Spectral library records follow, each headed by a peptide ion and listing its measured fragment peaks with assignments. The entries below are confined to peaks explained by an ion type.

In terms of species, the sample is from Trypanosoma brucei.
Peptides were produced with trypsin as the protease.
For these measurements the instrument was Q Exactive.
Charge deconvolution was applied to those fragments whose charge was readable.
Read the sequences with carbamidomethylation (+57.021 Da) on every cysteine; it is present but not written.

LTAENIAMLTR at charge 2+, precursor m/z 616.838
102.056, 14.6% immonium E;
175.119, 34.4% y1;
187.144, 37.0% a2;
197.129, 46.6% b2-H2O;
215.139, 28.2% b2;
268.165, 23.2% b3-H2O;
276.166, 11.8% y2;
315.131, 9.6% AEN internal;
389.250, 8.2% y3;
520.292, 28.7% y4;
560.291, 9.5% y10++;
591.329, 100.0% y5;
704.414, 29.5% y6;
818.456, 54.1% y7;
947.498, 46.6% y8;
1018.536, 98.3% y9
Probability correct: 99%

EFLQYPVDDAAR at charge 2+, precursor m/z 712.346
101.072, 33.3% immonium Q;
102.056, 17.4% a1;
120.081, 50.1% immonium F;
136.076, 36.6% immonium Y;
175.119, 45.5% y1;
249.124, 24.0% a2;
277.119, 24.3% b2;
317.194, 10.5% y3;
372.192, 16.2% y7++;
432.219, 8.6% y4;
743.371, 100.0% y7;
906.432, 46.3% y8;
1034.496, 13.5% y9
Probability correct: 99%

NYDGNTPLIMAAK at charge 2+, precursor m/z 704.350
129.103, 10.0% y1-H2O;
130.087, 5.6% y1-NH3;
136.076, 51.7% immonium Y;
147.113, 12.6% y1;
183.149, 3.2% PL-CO internal;
200.140, 3.5% y2-H2O;
201.124, 15.1% y2-NH3;
211.144, 8.6% PL internal;
216.099, 2.4% NT internal;
218.150, 11.8% y2;
250.119, 100.0% a2;
261.087, 14.3% b2-NH3;
273.120, 3.9% GNT internal;
278.114, 23.6% b2;
279.097, 2.7% YD internal;
289.188, 14.2% y3;
324.228, 7.6% PLI internal;
376.114, 4.2% b3-NH3;
388.147, 3.8% DGNT internal;
393.140, 7.0% b3;
420.228, 32.1% y4;
455.271, 4.1% PLIM internal;
526.307, 5.2% PLIMA internal;
533.313, 11.9% y5;
597.346, 2.8% PLIMAA internal;
743.450, 58.7% y7;
844.500, 9.4% y8;
958.541, 5.0% y9;
997.543, 2.6% y10-H2O;
1015.563, 25.8% y10;
1130.589, 44.3% y11
Probability correct: 99%

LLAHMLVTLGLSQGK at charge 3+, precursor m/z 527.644
101.072, 13.4% immonium Q;
104.053, 12.7% immonium M;
110.072, 33.8% immonium H;
129.103, 34.7% y1-H2O;
130.087, 19.7% y1-NH3;
147.113, 27.0% y1;
186.123, 12.4% y2-H2O;
199.181, 66.6% a2;
204.135, 18.5% y2;
227.176, 18.5% b2;
315.166, 12.4% y3-NH3;
332.192, 11.9% y3;
340.145, 10.3% AHM internal;
419.226, 43.2% y4;
435.272, 7.5% b4;
453.227, 11.2% LAHM internal;
532.313, 14.6% y5;
566.313, 32.9% b5;
589.332, 100.0% y6;
651.401, 9.6% a6;
679.396, 34.6% b6;
702.414, 22.7% y7;
778.458, 16.5% b7;
803.459, 13.3% y8;
861.501, 27.6% b8-H2O;
879.508, 9.7% b8
Probability correct: 99%

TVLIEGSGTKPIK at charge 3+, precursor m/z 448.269
102.055, 3.9% immonium E;
129.102, 30.1% y1-H2O;
130.086, 10.4% y1-NH3;
147.113, 17.9% y1;
173.128, 100.0% a2;
201.123, 25.2% b2;
314.207, 2.5% b3;
357.251, 12.9% y3;
643.415, 4.0% y6;
730.447, 3.0% y7;
787.467, 30.8% y8;
898.500, 23.5% y9-H2O;
916.510, 48.7% y9;
1029.597, 11.3% y10;
1142.679, 5.4% y11
Probability correct: 95%

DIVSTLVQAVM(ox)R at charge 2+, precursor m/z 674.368
175.119, 35.6% y1;
187.108, 45.8% VS internal;
201.124, 100.0% a2;
229.118, 68.0% b2;
620.320, 19.6% y5;
655.391, 12.3% y6-CH4SO;
719.385, 13.9% y6;
832.471, 14.4% y7;
1020.541, 15.2% y9
Probability correct: 99%